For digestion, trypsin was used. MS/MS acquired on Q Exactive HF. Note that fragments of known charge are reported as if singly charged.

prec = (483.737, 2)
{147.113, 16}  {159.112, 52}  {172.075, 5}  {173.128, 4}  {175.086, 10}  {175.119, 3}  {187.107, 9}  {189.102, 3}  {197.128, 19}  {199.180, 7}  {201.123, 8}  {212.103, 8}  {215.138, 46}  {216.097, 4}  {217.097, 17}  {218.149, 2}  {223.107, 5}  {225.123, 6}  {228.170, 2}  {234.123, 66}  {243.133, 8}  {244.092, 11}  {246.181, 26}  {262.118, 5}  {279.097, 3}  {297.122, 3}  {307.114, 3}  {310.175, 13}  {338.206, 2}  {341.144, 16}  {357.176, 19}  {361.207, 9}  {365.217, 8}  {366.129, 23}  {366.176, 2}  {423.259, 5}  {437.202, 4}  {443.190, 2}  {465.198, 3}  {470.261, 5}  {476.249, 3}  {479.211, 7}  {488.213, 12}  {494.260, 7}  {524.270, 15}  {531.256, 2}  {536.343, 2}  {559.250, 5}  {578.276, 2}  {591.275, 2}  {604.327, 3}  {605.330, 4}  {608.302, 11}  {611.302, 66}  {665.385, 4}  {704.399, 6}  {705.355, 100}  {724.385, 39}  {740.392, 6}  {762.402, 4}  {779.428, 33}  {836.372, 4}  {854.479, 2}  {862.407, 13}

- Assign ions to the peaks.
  [(147.113, "y1+ +K"), (218.149, "y2+ +A"), (365.217, "y3+ +F"), (494.260, "y4+ +E"), (608.302, "y5+ +N"), (705.355, "y6+ +P"), (262.118, "b2+ +NF"), (201.123, "y2-NH3+"), (476.249, "y4-H2O+"), (591.275, "y5-NH3+"), (234.123, "a2+"), (341.144, "PNE internal"), (488.213, "FPNE internal"), (559.250, "PNEFA internal")]

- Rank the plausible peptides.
  #1 NFPNEFAK	almost certain

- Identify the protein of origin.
  Density-regulated protein (Denr, Q9CQJ6), residues 60 to 67.